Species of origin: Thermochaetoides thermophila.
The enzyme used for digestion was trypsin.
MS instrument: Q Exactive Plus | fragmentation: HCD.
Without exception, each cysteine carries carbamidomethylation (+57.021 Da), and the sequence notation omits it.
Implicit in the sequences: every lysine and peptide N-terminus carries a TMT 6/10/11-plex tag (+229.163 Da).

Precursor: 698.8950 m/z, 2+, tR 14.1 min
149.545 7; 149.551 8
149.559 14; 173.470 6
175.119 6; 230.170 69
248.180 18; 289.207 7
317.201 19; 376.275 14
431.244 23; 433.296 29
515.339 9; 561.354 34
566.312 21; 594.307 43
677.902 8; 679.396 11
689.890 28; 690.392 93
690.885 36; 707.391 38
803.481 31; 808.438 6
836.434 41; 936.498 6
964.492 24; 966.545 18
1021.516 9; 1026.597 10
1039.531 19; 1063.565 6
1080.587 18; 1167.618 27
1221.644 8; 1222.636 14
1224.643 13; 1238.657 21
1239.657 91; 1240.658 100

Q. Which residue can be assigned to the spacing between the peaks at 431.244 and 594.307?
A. With a residue mass of 163.063, tyrosine (Y) matches the gap of 163.063.

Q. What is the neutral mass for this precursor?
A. 1395.775 Da [(m/z − 1.00728) × 2].

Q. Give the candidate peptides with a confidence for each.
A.
1. SNYIEQGK - 99%

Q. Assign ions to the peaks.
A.
* 690.392 = y4
* 230.170 = whole tag
* 594.307 = b3
* 836.434 = b5
* 707.391 = b4
* 561.354 = y3
* 803.481 = y5
* 433.296 = y2
* 689.890 = parent-H2O++
* 964.492 = b6
* 431.244 = b2
* 566.312 = a3
* 317.201 = b1
* 1080.587 = y7
* 966.545 = y6
* 376.275 = y1
* 679.396 = a4
* 1021.516 = b7
* 289.207 = a1
* 936.498 = a6
* 1063.565 = y7-NH3
* 808.438 = a5

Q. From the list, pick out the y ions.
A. y1, y2, y3, y4, y5, y6 and y7.

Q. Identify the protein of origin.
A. 3-hydroxyacyl-CoA dehydrogenase-like protein (CTHT_0034930, G0S6H4, Chaetomium thermophilum), residues 375 to 382.

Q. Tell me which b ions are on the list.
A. b1, b2, b3, b4, b5, b6 and b7.